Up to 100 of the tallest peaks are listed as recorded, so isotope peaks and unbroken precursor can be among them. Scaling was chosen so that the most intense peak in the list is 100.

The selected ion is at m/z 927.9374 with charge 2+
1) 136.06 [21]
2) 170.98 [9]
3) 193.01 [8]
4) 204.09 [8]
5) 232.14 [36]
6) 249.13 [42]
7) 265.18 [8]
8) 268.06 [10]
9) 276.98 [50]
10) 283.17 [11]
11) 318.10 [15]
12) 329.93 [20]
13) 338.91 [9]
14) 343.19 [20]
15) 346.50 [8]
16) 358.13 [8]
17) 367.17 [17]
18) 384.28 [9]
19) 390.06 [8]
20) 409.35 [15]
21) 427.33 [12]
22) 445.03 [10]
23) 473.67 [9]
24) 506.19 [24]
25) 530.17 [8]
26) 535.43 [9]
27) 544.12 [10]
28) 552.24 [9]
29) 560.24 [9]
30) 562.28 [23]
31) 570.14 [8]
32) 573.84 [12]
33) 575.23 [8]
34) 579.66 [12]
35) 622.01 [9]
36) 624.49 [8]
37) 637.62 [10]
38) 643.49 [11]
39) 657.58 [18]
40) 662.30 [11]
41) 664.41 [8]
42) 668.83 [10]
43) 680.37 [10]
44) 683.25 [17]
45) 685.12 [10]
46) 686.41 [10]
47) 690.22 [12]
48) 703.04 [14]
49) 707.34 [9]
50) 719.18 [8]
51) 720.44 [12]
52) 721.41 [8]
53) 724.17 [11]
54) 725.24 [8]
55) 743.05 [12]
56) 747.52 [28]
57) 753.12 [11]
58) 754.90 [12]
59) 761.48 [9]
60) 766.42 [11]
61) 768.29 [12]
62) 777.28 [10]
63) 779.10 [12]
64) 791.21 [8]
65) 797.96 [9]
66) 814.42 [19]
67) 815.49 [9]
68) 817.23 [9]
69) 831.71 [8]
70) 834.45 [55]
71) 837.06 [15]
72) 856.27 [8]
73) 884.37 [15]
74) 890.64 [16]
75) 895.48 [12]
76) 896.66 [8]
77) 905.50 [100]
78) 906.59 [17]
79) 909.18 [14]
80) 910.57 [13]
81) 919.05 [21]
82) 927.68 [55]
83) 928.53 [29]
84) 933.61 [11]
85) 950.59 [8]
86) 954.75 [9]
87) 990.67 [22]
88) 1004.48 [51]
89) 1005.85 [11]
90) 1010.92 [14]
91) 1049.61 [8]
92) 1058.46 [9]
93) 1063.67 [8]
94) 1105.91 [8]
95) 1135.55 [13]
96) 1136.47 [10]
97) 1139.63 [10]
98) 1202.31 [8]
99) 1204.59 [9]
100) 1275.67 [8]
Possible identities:
1) LYLNDTMVASGQSGADGR, 0.99
Modifications: none; Monoisotopic mass: 1853.8578 Da; Bonds covered: 10 of 17; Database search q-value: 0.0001; Residues whose order the peaks leave open: L1-Y2, N4-T6, S13-D16, G17-R18
Identified fragments:
136.06,immonium Y
232.14,y(2)
249.13,a(2)
276.98,b(2)
390.06,b(3)
562.28,y(6)
690.22,y(7)
720.44,b(6)
747.52,y(8)
834.45,y(9)
905.50,y(10)
906.59,y(10) iso1
919.05,p-H2O²⁺
933.61,b(8)-NH3
950.59,b(8)
1004.48,y(11)
1135.55,y(12)
1136.47,y(12) iso1
1275.67,b(12)-H2O

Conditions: The sample originates from Methylorubrum extorquens PA1. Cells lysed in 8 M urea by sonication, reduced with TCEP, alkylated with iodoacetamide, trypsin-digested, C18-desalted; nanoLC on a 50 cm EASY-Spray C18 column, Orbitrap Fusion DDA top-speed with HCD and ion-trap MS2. Sample details: strain: PA1; material: bacterial cells; setting: in planta (Arabidopsis thaliana phyllosphere). Proteins were subjected to digestion with trypsin. Instrument: Orbitrap Fusion; fragmentation: HCD. Fragments were measured at unit resolution, so match them within 0.5 m/z.